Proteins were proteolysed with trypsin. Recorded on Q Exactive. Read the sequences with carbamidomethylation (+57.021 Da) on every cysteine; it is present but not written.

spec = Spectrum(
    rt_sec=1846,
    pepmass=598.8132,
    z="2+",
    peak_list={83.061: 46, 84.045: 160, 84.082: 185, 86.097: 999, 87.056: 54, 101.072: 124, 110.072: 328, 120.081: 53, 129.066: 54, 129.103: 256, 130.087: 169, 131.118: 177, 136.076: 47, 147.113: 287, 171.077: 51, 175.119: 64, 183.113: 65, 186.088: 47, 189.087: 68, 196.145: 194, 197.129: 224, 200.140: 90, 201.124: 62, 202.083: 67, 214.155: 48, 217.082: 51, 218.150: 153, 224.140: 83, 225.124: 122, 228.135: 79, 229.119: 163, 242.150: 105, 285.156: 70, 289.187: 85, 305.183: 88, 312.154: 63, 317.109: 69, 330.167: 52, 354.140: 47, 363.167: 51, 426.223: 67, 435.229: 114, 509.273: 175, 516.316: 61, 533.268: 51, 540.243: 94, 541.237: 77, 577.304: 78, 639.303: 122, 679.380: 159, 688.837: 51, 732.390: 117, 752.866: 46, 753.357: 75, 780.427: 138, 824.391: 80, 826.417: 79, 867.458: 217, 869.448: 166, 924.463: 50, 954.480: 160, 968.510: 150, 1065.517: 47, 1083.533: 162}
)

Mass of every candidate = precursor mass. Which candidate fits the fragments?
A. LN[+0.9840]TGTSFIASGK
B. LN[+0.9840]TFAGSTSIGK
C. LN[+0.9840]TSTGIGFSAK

C = LN[+0.9840]TSTGIGFSAK. Matched b and y ion counts: 6 for A, 6 for B and 11 for C.

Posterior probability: 0.98
Peak assignments:
  147.113 y1
  218.150 y2
  305.183 y3
  509.273 y5
  679.380 y7
  780.427 y8
  867.458 y9
  968.510 y10
  1083.533 y11
  229.119 b2
  330.167 b3
  129.103 y1-H2O
  130.087 y1-NH3
  200.140 y2-H2O
  435.229 y4-NH3
  1065.517 y11-H2O
  533.268 y11-H2O^2+
  312.154 b3-H2O
  201.124 a2
  171.077 int(TS-H2O)
  189.087 int(TS)
  217.082 int(N[+0.9840]T)
  228.135 int(GIG)
  363.167 int(GFSA)
  84.082 imm. K-NH3
  86.097 imm. L/I
  120.081 imm. F